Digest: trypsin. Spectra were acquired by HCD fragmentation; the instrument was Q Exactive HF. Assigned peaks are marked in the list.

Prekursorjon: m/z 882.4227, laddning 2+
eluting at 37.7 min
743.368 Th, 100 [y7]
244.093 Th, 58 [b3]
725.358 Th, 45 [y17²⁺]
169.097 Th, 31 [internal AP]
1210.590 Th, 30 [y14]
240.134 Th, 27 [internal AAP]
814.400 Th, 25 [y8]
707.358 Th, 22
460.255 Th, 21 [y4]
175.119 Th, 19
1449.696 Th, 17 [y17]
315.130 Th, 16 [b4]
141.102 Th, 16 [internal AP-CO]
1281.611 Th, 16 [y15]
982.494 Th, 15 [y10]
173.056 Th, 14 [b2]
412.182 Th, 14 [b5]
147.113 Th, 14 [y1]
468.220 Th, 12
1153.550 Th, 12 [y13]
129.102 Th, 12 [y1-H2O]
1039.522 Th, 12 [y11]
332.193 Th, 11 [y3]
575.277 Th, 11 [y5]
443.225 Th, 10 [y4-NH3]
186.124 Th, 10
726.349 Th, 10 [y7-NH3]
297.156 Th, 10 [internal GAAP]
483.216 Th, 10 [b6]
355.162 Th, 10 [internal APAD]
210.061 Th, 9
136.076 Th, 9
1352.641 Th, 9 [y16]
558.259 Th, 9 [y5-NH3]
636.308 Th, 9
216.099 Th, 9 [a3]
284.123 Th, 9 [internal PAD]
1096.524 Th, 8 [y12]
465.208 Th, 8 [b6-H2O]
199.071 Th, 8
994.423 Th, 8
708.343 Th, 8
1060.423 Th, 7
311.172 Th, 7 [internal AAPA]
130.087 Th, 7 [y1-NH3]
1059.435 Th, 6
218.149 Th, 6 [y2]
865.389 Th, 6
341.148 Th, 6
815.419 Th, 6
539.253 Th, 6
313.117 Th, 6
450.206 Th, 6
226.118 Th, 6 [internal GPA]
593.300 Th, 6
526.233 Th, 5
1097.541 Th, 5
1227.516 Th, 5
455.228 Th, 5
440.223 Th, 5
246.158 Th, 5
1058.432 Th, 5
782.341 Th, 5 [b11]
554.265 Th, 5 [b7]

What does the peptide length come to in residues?
Its length is 21 residues.

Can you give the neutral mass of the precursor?
Neutral mass: 1762.831 Da; formula: (m/z − 1.00728) × 2.

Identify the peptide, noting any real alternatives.
  DGAAPAAGGGGPAAPADQNAK | near certain, 99%

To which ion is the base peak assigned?
m/z 743.368 is labelled y7, which refers to the last 7 residues (PADQNAK), charge 1+.

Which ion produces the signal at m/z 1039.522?
m/z 1039.522 is assigned as y11, that is, the last 11 residues (GPAAPADQNAK), charge 1+.

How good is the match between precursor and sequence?
By calculation the m/z is 882.4190, which means an error of +4.2 ppm.